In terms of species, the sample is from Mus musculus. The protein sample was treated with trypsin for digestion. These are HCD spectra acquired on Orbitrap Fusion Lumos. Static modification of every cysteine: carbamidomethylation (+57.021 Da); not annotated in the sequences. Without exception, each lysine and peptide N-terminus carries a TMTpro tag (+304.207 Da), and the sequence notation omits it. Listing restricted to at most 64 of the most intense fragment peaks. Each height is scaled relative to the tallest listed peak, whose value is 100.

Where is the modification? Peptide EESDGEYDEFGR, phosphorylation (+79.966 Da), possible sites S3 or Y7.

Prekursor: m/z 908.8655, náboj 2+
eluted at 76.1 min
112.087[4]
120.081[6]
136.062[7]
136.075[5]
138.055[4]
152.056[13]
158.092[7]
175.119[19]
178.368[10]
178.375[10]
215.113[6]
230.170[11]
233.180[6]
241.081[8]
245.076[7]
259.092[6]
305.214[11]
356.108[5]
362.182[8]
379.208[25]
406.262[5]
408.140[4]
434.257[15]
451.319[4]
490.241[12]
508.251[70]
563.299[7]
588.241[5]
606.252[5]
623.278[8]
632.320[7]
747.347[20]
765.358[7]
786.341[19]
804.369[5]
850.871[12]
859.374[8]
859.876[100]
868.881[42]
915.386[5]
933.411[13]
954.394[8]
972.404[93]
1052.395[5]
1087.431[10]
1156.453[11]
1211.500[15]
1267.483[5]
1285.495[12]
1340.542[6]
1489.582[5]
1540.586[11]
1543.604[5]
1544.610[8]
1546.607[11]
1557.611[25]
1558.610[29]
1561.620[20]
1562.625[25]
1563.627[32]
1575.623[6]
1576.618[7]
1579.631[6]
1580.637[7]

The peptide is EES[+79.9663]DGEYDEFGR, with the modification on S3. There is a fit between y6 at 786.341, y8 at 972.404 and y9 at 1087.431 and S3, and none between y6 at 786.341, y8 at 972.404 and y9 at 1087.431 and Y7.

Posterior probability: 99%
Fragment assignments: prec-H3PO4²⁺ (859.876) | y8 (972.404) | y4 (508.251) | y3 (379.208) | b4-H3PO4 (747.347) | y6 (786.341) | y1 (175.119) | b1 (434.257) | b8-H3PO4 (1211.500) | b6-H3PO4 (933.411) | y11-H3PO4 (1285.495) | y4-H2O (490.241) | cleaved tag (305.214) | y10-H3PO4 (1156.453) | y9 (1087.431) | y8-H2O (954.394) | y3-NH3 (362.182) | y5 (623.278) | b2 (563.299) | b3-H3PO4 (632.320) | y1-NH3 (158.092) | int DE (245.076) | b9-H3PO4 (1340.542) | immonium F (120.081) | y2-NH3 (215.113) | a1 (406.262) | y5-NH3 (606.252) | b5-H3PO4 (804.369) | y7 (915.386) | immonium Y (136.075) | int EYD (408.140) | immonium R-NH3 (112.087)